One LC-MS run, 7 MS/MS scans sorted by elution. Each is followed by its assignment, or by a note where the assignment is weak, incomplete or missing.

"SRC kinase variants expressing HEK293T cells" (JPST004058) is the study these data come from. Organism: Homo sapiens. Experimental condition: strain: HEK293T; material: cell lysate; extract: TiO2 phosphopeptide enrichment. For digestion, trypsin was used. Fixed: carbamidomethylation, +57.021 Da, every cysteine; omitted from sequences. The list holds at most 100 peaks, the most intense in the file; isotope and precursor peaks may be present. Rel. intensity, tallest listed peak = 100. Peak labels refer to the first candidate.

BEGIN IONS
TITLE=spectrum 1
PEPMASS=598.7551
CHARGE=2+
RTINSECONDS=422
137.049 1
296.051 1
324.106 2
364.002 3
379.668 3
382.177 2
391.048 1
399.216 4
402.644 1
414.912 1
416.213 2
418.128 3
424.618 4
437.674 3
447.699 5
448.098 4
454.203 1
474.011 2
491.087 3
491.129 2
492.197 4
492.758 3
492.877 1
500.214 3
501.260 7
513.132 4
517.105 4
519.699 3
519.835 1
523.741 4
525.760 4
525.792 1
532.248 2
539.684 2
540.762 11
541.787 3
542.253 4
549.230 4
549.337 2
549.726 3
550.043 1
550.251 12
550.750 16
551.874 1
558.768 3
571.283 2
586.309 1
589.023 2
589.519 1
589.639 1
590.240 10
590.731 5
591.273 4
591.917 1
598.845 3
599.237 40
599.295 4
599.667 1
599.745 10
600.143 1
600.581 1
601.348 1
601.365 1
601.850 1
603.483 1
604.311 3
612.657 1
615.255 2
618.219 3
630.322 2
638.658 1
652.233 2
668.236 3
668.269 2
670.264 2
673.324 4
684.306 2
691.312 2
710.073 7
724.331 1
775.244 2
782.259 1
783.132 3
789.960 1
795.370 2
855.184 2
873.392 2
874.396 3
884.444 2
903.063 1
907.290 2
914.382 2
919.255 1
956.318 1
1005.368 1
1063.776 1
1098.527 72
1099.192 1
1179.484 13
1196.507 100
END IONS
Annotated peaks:
m/z 1196.507: precursor
m/z 590.240: precursor-NH3++
m/z 673.324: y7
m/z 668.236: b6
m/z 324.106: b2
m/z 795.370: b9-H3PO4
m/z 873.392: y9
m/z 724.331: b8-H3PO4
m/z 1005.368: b10-NH3
Leading candidate: RS[Phospho]AEGSPGAER
Reliability: 90%
Not ruled out: none
PTMs: phosphorylation on S2 | Source protein: A-kinase anchor protein 5 (AKAP5, P24588) | Protein positions: 17-27 | Order not fixed by the main ion series: R1-S2, A3-E4, G5-S6, P7-R11

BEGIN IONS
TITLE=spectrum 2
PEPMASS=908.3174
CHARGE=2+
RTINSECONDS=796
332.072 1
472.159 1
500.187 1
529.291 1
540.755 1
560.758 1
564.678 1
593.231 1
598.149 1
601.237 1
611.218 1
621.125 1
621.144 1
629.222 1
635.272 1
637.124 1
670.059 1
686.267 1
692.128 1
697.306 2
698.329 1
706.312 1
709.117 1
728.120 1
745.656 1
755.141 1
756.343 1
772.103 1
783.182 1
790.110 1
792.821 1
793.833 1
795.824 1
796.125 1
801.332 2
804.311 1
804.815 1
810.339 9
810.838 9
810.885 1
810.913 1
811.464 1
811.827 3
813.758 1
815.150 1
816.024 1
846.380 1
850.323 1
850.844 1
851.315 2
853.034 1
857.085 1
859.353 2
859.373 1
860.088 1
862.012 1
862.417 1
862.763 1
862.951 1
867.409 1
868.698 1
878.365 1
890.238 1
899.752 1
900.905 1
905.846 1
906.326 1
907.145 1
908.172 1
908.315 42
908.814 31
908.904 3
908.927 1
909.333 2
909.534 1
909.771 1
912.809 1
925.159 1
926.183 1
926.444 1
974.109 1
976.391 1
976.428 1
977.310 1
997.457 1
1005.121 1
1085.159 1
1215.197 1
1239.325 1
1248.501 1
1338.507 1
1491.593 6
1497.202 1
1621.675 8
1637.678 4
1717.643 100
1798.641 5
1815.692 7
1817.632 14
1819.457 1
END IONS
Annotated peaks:
m/z 908.315: precursor++
m/z 908.814: precursor++ isotope
m/z 1491.593: y12
m/z 697.306: y12-H3PO4++
m/z 529.291: y4-H3PO4
m/z 601.237: y9-NH3++
m/z 560.758: y9-H3PO4++
m/z 598.149: b5
m/z 976.391: y7
Leading candidate: [Acetyl]-S[Phospho]DSGEQNYGERES[Phospho]R
Reliability: 45%
Not ruled out: [Acetyl]-S[Phospho]DS[Phospho]GEQNYGERESR (10%); something else (45%)

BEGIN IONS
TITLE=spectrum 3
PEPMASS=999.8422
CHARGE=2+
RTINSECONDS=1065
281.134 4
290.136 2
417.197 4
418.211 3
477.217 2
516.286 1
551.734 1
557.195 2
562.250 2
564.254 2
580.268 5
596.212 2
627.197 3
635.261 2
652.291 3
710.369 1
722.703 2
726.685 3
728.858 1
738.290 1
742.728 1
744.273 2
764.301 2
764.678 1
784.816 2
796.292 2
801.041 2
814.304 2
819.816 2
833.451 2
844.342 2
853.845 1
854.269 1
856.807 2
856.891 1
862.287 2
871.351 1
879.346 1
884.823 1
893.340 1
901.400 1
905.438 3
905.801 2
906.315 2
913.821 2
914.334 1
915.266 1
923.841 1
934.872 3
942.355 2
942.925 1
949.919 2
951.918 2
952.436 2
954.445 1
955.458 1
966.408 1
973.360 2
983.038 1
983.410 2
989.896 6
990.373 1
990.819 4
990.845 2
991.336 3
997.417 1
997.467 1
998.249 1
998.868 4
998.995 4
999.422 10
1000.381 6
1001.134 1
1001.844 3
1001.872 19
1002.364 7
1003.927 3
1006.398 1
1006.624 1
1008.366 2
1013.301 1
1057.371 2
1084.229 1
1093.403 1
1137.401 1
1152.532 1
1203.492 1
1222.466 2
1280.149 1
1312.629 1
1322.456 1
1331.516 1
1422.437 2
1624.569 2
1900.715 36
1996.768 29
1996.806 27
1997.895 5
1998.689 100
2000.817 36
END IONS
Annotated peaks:
m/z 1998.689: precursor
m/z 580.268: b5
m/z 417.197: b4
m/z 990.845: precursor-H2O++
m/z 764.301: y6
m/z 905.801: y14++
m/z 1008.366: b9-H3PO4
m/z 856.807: y14-H3PO4++
m/z 562.250: b5-H2O
m/z 862.287: b7
m/z 635.261: y5
m/z 290.136: a3
m/z 879.346: b8-H3PO4
m/z 893.340: y7
m/z 1137.401: y9
Leading candidate: TSEVYS[Phospho]DDEEEEEDDK
Reliability: 90%
Not ruled out: none
PTMs: phosphorylation on S6 | Source protein: RNA polymerase-associated protein RTF1 homolog (RTF1, Q92541) | Protein positions: 308-323 | Order not fixed by the main ion series: T1-S2, E3-V4, S6-D7, D8-E9, E12-K16

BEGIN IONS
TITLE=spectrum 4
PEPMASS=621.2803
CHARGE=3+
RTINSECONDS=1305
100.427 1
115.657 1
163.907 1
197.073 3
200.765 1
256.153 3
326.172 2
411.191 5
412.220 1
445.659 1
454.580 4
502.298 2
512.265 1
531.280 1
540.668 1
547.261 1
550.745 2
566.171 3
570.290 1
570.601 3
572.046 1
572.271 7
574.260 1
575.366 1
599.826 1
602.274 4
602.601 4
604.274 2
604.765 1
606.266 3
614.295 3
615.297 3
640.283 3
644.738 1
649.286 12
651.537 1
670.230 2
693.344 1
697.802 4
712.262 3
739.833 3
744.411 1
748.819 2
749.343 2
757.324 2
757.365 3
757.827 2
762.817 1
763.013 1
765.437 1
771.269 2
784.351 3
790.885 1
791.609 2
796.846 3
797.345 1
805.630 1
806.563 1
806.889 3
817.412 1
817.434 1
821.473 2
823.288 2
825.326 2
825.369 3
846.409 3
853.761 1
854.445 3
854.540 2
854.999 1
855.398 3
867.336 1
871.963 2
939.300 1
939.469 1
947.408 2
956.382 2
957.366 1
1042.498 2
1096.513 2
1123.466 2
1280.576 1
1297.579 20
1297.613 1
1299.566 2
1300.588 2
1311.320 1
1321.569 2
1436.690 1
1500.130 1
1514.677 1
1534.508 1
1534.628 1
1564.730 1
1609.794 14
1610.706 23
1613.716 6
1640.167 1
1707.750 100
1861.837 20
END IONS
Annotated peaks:
m/z 1707.750: y14
m/z 1610.706: y13
m/z 1297.579: y10
m/z 649.286: y10++
m/z 602.274: y15+++
m/z 697.802: y11-H2O++
m/z 796.846: y13-H2O++
m/z 640.283: y10-H2O++
m/z 825.369: b8
m/z 757.827: y12++ isotope
m/z 748.819: y12-NH3++
m/z 757.324: y12++
m/z 797.345: y13-H2O++ isotope
Leading candidate: GPPPTDPYGRPPPY[Phospho]DR
Reliability: 65%
Not ruled out: GPPPTDPY[Phospho]GRPPPYDR (20%); something else (15%)
Source protein: Cleavage and polyadenylation specificity factor subunit 6 (CPSF6, Q16630) | Protein positions: 377-392

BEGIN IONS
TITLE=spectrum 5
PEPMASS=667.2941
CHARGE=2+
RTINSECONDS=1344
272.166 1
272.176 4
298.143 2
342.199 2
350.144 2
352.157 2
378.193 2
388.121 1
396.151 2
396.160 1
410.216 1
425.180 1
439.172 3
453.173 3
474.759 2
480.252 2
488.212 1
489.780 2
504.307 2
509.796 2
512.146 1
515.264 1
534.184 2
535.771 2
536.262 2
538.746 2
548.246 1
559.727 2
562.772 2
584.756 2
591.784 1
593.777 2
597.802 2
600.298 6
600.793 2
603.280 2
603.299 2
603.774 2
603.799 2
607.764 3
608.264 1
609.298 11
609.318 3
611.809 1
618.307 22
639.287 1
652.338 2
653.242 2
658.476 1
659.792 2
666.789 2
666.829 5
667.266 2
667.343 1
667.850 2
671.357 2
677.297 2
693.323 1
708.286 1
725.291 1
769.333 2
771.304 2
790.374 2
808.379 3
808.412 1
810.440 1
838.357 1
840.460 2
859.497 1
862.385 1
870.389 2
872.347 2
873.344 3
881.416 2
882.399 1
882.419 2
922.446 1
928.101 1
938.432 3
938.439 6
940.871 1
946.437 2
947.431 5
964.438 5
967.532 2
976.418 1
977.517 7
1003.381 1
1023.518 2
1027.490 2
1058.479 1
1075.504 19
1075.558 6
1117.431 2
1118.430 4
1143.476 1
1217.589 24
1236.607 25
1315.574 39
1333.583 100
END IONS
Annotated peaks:
m/z 1333.583: precursor
m/z 618.307: precursor-H3PO4++
m/z 1075.504: y9
m/z 977.517: y9-H3PO4
m/z 964.438: b9-H3PO4
m/z 272.176: y2
m/z 938.432: y8
m/z 453.173: b4
m/z 439.172: y3
m/z 808.379: b7
m/z 396.151: b3
m/z 840.460: y8-H3PO4
m/z 593.777: y10-H2O++
m/z 677.297: b6-H2O
m/z 882.419: y7 isotope
m/z 790.374: b7-H2O
m/z 881.416: y7
m/z 548.246: b5-H2O
m/z 425.180: a4
m/z 1058.479: y9-NH3
m/z 639.287: y5
Leading candidate: EEHGIELSS[Phospho]PR
Reliability: 95%
Not ruled out: none
PTMs: phosphorylation on S9 | Source protein: Chromodomain-helicase-DNA-binding protein 2 (CHD2, O14647) | Protein positions: 1357-1367 | Order not fixed by the main ion series: I5-E6, P10-R11

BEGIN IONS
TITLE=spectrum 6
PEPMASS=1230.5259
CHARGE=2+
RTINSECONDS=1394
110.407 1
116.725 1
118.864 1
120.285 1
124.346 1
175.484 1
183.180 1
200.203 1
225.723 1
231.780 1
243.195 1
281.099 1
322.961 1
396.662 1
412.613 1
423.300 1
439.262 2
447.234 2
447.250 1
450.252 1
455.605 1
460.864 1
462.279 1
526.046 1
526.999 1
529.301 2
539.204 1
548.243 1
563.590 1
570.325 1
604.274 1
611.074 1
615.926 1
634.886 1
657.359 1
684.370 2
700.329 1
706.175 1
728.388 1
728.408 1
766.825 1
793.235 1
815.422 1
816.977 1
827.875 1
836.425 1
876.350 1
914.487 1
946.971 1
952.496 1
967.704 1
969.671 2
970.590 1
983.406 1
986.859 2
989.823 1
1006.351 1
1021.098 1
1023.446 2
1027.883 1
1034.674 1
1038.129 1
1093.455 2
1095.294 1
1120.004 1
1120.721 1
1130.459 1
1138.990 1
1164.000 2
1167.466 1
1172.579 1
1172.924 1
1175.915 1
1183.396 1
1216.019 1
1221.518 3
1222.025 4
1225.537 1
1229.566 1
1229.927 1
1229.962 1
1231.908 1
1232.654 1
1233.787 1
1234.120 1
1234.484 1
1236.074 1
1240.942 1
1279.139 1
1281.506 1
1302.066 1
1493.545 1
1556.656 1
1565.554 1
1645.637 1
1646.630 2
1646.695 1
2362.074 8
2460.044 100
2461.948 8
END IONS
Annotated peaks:
m/z 2460.044: precursor
m/z 1222.025: precursor-H2O++ isotope
m/z 1221.518: precursor-H2O++
m/z 529.301: b6
m/z 1646.630: y16 isotope
m/z 447.234: y4
m/z 1645.637: y16
m/z 657.359: b7
m/z 815.422: b9
m/z 728.388: b8
Leading candidate: ALSSAVQASPTS[Phospho]PGGSPSS[Phospho]PSSGQR
Reliability: 15%
Not ruled out: ALSSAVQASPTSPGGS[Phospho]PSS[Phospho]PSSGQR (10%); ALSSAVQASPTS[Phospho]PGGS[Phospho]PSSPSSGQR (10%); something else (65%)

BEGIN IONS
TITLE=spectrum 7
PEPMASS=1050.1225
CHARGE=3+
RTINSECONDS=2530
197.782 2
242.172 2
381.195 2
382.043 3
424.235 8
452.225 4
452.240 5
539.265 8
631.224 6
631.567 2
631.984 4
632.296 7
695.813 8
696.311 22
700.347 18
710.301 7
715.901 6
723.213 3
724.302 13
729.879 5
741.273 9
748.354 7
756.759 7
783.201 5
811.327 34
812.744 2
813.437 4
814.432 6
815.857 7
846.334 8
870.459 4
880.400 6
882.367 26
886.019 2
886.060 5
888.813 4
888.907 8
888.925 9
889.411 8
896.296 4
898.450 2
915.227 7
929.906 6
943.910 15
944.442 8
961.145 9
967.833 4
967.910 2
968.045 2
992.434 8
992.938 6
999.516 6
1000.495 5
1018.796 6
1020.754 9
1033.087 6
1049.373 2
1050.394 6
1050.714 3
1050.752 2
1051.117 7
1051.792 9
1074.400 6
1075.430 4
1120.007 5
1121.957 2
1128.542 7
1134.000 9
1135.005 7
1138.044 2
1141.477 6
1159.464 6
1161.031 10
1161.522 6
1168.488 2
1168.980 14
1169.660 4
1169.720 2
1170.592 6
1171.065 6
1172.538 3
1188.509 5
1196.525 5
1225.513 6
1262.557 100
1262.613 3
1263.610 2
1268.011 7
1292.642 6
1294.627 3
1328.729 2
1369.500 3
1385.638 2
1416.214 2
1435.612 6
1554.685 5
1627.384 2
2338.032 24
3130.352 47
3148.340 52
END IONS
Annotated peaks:
m/z 1262.557: y11
m/z 811.327: y7
m/z 882.367: y8
m/z 2338.032: b21
m/z 700.347: b7
m/z 724.302: y6
m/z 539.265: int. PPWAS
m/z 695.813: y12++
m/z 1128.542: b11
m/z 1292.642: y12-H3PO4
m/z 1159.464: y20-H2O++
m/z 999.516: b10
m/z 813.437: b8
m/z 1075.430: y18++
m/z 870.459: b9
m/z 1168.488: y20++
m/z 1385.638: b13
m/z 381.195: int. PPW
Leading candidate: LALDGETLGEEEQEDEQPPWASPS[Phospho]PTSR
Reliability: 45%
Not ruled out: LALDGETLGEEEQEDEQPPWASPSPTS[Phospho]R (30%); LALDGETLGEEEQEDEQPPWASPSPT[Phospho]SR (15%)
Source protein: Protein scribble homolog (SCRIB, Q14160) | Protein positions: 1416-1443